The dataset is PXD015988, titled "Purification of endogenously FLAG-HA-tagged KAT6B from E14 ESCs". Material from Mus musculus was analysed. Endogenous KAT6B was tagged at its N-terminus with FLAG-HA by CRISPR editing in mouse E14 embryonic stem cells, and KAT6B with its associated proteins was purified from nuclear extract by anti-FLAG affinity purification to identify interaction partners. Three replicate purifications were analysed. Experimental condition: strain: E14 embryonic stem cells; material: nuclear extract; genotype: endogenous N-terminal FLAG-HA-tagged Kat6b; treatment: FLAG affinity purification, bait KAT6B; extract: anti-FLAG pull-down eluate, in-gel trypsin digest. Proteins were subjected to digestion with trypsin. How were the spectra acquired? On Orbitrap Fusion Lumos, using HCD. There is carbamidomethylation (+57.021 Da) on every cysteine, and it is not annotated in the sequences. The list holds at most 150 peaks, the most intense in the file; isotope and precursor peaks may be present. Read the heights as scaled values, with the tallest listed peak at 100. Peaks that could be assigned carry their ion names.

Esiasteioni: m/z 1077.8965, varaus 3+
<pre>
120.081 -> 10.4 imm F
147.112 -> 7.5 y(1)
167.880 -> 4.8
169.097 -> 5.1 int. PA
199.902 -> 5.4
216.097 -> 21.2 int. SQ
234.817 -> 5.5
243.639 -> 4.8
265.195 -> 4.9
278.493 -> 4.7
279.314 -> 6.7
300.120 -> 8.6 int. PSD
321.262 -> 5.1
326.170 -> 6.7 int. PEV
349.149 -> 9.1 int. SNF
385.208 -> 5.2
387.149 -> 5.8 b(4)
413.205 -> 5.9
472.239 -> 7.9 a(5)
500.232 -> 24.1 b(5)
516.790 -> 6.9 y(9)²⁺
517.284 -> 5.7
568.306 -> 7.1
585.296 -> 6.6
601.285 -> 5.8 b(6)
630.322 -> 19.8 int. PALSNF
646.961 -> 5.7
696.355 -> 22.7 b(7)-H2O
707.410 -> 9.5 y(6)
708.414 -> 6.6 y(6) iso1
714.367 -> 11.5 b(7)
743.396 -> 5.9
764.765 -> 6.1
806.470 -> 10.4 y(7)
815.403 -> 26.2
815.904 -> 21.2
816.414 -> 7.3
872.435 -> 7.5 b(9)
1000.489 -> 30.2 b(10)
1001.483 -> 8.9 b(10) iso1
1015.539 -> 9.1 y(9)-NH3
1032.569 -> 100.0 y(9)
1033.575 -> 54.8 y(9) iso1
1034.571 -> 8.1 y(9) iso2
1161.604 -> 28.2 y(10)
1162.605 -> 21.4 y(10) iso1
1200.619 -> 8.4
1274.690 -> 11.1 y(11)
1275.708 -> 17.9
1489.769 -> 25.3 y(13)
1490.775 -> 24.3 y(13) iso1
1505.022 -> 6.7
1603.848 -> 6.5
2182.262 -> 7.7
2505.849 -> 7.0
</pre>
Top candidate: SPSDITISAQPALSNFISQLEPEVFNSLVK (confidence 0.90)
PTMs: none
Chemical formula: C145H231N35O48
Calculated mass: 3230.6711 Da
Matched intensity: 73%
Cleavages seen: 13 of 29
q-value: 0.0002
Protein: Protein TASOR (Tasor, Q69ZR9)
Location: 1148-1177
Measured neutral mass: 3230.668 Da
Order not fixed by the main ion series: S1-D4, S8-A9, P11-I17, S18-Q19, P22-E23, F25-V29